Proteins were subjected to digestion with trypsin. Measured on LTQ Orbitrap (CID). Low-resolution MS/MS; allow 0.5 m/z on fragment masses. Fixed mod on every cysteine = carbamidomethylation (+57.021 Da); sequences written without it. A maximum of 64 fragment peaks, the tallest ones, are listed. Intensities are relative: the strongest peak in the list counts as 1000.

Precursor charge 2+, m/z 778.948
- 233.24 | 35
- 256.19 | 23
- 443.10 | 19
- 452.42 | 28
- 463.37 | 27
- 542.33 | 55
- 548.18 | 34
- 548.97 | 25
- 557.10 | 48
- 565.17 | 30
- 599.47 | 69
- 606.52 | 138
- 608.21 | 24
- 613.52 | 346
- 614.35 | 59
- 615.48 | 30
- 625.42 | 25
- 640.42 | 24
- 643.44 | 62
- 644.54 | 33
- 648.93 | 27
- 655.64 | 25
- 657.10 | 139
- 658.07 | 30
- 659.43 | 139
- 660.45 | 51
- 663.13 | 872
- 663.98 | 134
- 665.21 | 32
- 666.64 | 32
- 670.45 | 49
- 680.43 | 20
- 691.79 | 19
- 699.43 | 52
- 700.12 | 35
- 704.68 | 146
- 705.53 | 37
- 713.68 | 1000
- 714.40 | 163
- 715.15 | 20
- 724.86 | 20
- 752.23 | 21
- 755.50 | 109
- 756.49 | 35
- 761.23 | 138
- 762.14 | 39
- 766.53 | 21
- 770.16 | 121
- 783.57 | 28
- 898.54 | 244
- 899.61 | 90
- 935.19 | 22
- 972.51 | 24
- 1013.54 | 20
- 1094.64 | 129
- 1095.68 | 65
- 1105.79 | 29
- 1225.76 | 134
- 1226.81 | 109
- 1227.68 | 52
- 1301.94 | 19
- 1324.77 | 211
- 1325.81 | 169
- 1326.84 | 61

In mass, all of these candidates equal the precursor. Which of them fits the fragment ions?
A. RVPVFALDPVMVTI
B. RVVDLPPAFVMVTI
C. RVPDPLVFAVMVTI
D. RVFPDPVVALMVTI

Option A: RVPVFALDPVMVTI.

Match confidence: very strong, 99%
Peaks accounted for: 233.24 (y2 +TI), 463.37 (y4 +MV), 659.43 (y6 +PV), 256.19 (b2 +RV), 452.42 (b4 +PV), 599.47 (b5 +F), 670.45 (b6 +A), 783.57 (b7 +L), 898.54 (b8 +D), 1094.64 (b10 +PV), 1225.76 (b11 +M), 613.52 (b11(2+)), 1324.77 (b12 +V), 663.13 (b12(2+)), 713.68 (b13(2+) +T), 766.53 (b7-NH3), 755.50 (a7), 770.16 (precursor-H2O(2+)), 660.45 (y6+i), 899.61 (b8+i), 1095.68 (b10+i), 1226.81 (b11+i), 1325.81 (b12+i)